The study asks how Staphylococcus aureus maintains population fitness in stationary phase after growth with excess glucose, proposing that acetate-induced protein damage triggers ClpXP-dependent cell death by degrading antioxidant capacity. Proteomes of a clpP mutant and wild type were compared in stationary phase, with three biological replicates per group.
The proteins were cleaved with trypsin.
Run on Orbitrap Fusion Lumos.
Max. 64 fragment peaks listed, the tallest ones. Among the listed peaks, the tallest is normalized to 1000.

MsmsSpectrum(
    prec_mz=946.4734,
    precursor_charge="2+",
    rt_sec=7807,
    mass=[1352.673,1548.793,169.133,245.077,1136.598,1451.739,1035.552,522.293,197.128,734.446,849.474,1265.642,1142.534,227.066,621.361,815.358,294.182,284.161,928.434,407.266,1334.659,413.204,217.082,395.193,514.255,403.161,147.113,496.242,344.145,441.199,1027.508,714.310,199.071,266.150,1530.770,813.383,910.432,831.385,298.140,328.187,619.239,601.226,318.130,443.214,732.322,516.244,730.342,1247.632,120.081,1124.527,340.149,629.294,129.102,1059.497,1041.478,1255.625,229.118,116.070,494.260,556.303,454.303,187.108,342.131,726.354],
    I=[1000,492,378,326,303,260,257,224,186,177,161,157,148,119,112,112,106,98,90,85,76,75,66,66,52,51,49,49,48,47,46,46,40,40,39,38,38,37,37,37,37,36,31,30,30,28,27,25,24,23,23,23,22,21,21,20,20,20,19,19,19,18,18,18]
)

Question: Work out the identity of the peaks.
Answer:
147.113	y1
294.182	y2
407.266	y3
522.293	y4
621.361	y5
734.446	y6
849.474	y7
1035.552	y8
1136.598	y9
1265.642	y10
1352.673	y11
1451.739	y12
1548.793	y13
245.077	b2
344.145	b3
441.199	b4
129.102	y1-H2O
1247.632	y10-H2O
1334.659	y11-H2O
227.066	b2-H2O
217.082	a2
413.204	a4
169.133	int(VP-CO)
187.108	int(VS)
197.128	int(VP)
229.118	int(DL)
266.150	int(PVS-H2O)
284.161	int(PVS)
318.130	int(SET)
328.187	int(DLV)
403.161	int(TWD)
443.214	int(DLVD)
516.244	int(TWDL)
120.081	Imm-F

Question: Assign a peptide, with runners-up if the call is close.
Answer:
- EDVPVSETWDLVDLFK (prob. 99%)

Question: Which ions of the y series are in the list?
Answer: y1, y2, y3, y4, y5, y6, y7, y8, y9, y10, y11, y12 and y13.